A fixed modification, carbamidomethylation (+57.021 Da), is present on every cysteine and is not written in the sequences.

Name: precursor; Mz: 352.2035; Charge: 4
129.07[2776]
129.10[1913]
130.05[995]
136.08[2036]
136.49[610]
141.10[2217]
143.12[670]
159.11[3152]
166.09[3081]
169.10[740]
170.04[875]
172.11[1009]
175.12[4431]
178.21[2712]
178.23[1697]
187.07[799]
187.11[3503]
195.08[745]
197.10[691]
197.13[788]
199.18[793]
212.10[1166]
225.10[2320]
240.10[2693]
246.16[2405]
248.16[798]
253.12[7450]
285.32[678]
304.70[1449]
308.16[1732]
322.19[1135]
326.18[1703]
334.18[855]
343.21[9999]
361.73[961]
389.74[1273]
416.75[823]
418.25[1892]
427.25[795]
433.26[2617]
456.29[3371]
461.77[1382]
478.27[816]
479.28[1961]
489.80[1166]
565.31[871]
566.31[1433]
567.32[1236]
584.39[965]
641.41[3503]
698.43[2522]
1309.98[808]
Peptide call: EQLLSHK(gg)LPAR
Match probability: 99%
Runners-up: none
Modified residues: a diglycine remnant of ubiquitin on K7
Calculated mass: 1404.7837 Da
Matched intensity: 32%
Protein: E3 ubiquitin-protein ligase listerin (LTN1, O94822)
Position in protein: 1356-1366
Measured neutral mass: 1404.785 Da
Order not fixed by the main ion series: E1-L4
Ion assignments: 172.11 y3++, 175.12 y1, 240.10 b2-H2O, 246.16 y2, 326.18 y3-NH3, 343.21 y3, 418.25 y6++, 456.29 y4, 461.77 y7++, 698.43 y5

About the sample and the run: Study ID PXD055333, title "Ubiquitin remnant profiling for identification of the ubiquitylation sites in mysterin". Taxonomy: Homo sapiens. Conditions of this sample: strain: HEK293T; material: cells; genotype: mysterin RING finger mutant (H4014N) overexpression; extract: K-ε-GG ubiquitin remnant peptide enrichment. Peptides were produced with trypsin as the protease. Spectra were acquired by HCD fragmentation; the instrument was Orbitrap Fusion Lumos.